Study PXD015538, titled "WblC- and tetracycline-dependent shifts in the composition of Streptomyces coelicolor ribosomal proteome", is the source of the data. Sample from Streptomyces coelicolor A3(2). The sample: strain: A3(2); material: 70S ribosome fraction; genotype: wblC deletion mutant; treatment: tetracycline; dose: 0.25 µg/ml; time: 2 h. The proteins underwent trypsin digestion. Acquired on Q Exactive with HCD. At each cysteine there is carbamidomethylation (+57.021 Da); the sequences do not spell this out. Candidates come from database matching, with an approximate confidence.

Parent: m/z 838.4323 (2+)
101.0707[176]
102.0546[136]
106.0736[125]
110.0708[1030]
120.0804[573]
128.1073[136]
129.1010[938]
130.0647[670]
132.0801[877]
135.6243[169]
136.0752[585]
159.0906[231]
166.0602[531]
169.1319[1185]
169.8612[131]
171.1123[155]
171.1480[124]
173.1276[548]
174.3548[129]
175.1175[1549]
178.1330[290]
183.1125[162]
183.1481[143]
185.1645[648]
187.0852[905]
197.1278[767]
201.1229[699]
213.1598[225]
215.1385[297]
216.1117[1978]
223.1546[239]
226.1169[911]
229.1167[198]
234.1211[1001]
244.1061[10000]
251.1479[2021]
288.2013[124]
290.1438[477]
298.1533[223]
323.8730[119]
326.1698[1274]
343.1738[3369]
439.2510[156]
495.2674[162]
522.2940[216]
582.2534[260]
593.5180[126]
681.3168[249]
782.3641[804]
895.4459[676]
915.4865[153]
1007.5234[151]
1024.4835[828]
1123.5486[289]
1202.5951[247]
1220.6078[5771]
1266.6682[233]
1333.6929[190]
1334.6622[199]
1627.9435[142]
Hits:
1. GWVIPVEITVYEDR, probability 99%
Chemical formula: C78H118N18O23; Monoisotopic mass: 1674.8617 Da; Precursor mass error: -7.0 ppm; Intensity explained: 72%; Bond coverage: 11 of 13; Source protein: Large ribosomal subunit protein uL11 (rplK, P0A463); Location: 54-67; Organism: Streptomyces coelicolor; Order not fixed by the main ion series: G1-W2, Y11-E12
Explained peaks:
mz,ion
175.1175,y1
290.1438,y2
582.2534,y4
681.3168,y5
782.3641,y6
895.4459,y7
1024.4835,y8
1123.5486,y9
1220.6078,y10
1333.6929,y11
244.1061,b2
343.1738,b3
1202.5951,y10-H2O
216.1117,a2
169.1319,int PV-CO
173.1276,int TV-CO
183.1125,int TV-H2O
185.1645,int VI-CO
197.1278,int PV
201.1229,int TV
213.1598,int VI
215.1385,int IT
229.1167,int VE
326.1698,int PVE
439.2510,int IPVE
102.0546,Imm-E
136.0752,Imm-Y
159.0906,Imm-W